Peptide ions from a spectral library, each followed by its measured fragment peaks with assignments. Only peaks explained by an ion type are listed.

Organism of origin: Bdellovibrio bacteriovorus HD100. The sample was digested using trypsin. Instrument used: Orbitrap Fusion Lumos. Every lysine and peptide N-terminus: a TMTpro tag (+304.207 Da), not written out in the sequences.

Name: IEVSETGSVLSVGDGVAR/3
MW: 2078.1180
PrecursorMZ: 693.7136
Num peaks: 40
175.118 12 y1
199.071 6 int(SE-H2O)
217.081 8 int(SE)
229.129 7 y2-NH3
230.076 3 int(GDG)
246.155 5 y2
272.124 4 int(VGD)
305.213 4 whole tag
402.244 66 y4
418.297 19 b1
517.272 11 y5
547.339 52 b2
574.292 67 y6
618.415 4 a3
628.398 3 b3-H2O
646.408 73 b3
656.338 3 y7-NH3
673.359 32 y7
715.428 21 b4-H2O
733.439 44 b4
742.378 4 y8-H2O
743.368 3 y8-NH3
760.392 100 y8
834.490 7 a5
844.473 9 b5-H2O
855.462 4 y9-H2O
862.482 56 b5
873.475 78 y9
963.530 12 b6
972.543 11 y10
1020.550 9 b7
1059.579 7 y11
1089.570 49 b8-H2O
1107.582 13 b8
1116.597 7 y12
1188.647 4 b9-H2O
1189.646 4 b9-H2O isotope
1206.655 3 b9
1217.650 3 y13
1218.648 3 y13 isotope
Confidence: 99%

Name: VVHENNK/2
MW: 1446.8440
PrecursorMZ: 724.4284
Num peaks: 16
305.216 40 whole tag
376.290 34 a1
404.283 100 b1
451.324 27 y1
503.352 70 b2
565.365 26 y2
612.417 14 a3
640.413 34 b3
679.408 37 y3
715.919 20 prec-NH3^2
769.457 38 b4
808.454 42 y4
928.490 12 y5-NH3
945.507 79 y5
997.548 15 b6
1044.573 56 y6
Confidence: 99%

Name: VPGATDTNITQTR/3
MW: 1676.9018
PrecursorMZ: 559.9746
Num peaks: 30
175.118 7 y1
216.098 3 int(TN)
217.081 6 int(TD)
226.119 4 int(PGA)
230.114 2 int(TQ)
259.140 4 y2-NH3
276.166 6 y2
305.214 7 whole tag
327.167 2 int(PGAT)
376.287 16 a1
387.199 3 y3-NH3
404.282 100 b1
442.192 9 int(PGATD)
488.248 3 y4-NH3
505.270 60 y4
558.356 42 b3
601.399 6 a4
618.355 27 y5
629.393 33 b4
712.434 2 b5-H2O
715.373 5 y6-NH3
730.438 6 b5
732.398 24 y6
816.415 4 y7-NH3
833.445 19 y7
845.468 8 b6
930.469 3 y8-H2O
931.442 4 y8-NH3
948.472 13 y8
1049.529 3 y9
Confidence: 99%